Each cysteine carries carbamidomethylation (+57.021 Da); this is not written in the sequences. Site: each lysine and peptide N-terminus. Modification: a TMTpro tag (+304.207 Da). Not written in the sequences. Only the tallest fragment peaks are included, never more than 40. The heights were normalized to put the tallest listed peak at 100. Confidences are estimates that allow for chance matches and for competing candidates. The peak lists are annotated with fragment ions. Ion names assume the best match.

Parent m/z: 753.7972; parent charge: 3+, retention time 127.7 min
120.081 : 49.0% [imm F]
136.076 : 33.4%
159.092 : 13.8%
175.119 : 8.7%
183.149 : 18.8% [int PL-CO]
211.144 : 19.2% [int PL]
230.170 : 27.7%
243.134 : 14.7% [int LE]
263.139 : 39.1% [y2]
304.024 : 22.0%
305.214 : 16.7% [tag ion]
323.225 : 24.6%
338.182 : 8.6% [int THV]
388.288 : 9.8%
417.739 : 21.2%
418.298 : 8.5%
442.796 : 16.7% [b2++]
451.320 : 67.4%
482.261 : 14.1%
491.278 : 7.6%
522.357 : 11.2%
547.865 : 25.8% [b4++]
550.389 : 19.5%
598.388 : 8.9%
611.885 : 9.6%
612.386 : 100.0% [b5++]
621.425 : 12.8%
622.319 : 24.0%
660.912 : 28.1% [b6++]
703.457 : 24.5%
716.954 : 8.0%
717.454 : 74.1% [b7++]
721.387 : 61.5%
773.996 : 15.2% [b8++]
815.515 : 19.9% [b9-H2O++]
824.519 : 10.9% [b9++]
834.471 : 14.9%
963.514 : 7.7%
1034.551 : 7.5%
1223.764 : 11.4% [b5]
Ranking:
1) KFPLEPLITHVLPF (prob. 99%)
Calculated mass: 2258.3688 Da; Error: +0.4 ppm; Share of listed intensity explained: 50%; Neutral mass: 2258.370 Da; Peptide ends: one end was not made by the enzyme; Residues whose order the peaks leave open: K1-F2, P3-L4, H10-L12, P13-F14

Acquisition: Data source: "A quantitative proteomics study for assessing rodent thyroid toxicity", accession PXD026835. Origin (species): Rattus norvegicus. Experimental condition: strain: Wistar (RjHan:WI), male; material: liver; fraction: 1. Protease for the digest: trypsin. How were the spectra acquired? On Q Exactive HF, using HCD.